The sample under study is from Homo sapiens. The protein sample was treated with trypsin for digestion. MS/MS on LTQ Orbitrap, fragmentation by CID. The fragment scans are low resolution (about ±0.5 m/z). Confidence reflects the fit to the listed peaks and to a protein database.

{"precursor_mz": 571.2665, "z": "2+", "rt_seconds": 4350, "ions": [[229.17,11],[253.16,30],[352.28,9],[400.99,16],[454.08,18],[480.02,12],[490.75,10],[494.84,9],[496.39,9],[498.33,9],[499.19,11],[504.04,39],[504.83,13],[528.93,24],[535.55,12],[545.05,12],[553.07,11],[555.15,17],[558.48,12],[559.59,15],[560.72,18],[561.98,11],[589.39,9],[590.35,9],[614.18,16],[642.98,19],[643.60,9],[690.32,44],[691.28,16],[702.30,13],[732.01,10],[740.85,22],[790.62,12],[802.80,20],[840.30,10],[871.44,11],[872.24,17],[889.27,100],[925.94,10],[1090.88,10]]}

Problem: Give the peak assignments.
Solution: 253.16 = y2 +SF, 352.28 = y3 +V, 499.19 = y4 +F, 840.30 = y7 +VQN, 400.99 = b4, 528.93 = b5 +Q, 642.98 = b6 +N, 889.27 = b8 +FV, 872.24 = b8-NH3, 561.98 = parent-H2O++

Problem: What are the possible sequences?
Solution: DADVQNFVSF - very strong